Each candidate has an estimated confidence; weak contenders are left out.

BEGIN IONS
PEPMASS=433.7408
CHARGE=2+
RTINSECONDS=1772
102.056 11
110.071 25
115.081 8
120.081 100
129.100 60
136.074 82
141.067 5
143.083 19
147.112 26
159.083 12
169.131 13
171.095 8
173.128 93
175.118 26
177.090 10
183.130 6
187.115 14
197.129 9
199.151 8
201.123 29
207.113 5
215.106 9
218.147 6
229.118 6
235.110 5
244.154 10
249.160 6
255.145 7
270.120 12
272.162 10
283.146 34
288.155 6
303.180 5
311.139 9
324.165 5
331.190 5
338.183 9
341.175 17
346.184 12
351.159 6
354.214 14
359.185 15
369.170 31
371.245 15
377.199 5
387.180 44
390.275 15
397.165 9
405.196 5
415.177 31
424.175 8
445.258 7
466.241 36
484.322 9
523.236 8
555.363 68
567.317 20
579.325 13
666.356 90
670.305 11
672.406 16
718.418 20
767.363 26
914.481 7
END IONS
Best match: SLSIFSGR
Confidence: 0.55
Other possibilities: n/a
Precursor neutral mass: 865.467 Da
Peak identities:
imm. F: 120.081
a2: 173.128
y1: 175.118
b2: 201.123
b3: 288.155
y4: 466.241
y5: 579.325
y6: 666.356

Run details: Proteolysis: trypsin.